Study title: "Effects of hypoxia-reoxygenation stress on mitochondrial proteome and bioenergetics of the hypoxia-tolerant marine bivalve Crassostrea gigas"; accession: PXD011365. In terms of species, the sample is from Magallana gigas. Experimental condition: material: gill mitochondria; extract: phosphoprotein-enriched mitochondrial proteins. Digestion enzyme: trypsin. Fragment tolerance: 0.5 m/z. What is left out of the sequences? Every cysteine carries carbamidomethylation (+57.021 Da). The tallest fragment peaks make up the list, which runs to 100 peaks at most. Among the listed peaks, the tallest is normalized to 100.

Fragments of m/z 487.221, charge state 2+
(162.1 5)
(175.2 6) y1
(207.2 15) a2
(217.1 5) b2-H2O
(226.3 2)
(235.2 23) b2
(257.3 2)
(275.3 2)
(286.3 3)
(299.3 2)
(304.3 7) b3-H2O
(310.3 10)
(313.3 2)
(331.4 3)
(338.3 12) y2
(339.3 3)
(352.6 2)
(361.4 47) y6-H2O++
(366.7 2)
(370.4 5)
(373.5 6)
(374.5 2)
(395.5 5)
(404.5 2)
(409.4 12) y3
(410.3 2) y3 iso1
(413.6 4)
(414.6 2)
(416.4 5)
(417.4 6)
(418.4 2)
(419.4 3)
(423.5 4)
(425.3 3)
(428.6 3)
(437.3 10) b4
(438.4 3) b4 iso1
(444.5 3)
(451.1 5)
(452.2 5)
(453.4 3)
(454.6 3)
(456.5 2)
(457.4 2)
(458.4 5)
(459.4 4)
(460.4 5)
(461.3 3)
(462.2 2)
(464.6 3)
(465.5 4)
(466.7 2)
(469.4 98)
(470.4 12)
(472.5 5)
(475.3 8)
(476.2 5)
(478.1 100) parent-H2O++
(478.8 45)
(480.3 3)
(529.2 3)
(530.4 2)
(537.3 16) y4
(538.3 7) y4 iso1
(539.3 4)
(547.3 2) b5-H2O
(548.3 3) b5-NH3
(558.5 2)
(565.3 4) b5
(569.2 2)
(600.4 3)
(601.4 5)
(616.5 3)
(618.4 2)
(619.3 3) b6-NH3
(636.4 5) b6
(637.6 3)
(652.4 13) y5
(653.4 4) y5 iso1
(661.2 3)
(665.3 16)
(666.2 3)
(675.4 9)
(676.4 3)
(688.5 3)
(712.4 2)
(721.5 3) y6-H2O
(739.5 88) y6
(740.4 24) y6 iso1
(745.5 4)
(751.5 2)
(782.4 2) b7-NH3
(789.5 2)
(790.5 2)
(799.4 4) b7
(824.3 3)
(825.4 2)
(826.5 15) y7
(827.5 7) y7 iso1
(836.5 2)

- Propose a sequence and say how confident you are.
  FSSDQAYR [99%]

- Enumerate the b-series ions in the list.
  b2, b4, b5, b6 and b7.

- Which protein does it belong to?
  Leucine-rich repeat-containing protein 16A (CGI_10005776, K1QCS7), residues 721 to 728; it is shared, with other genes numbering 2.

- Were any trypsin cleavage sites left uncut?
  None were missed.

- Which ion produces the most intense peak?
  The identity of the m/z 478.1 peak is parent-H2O++: the whole peptide after loss of water.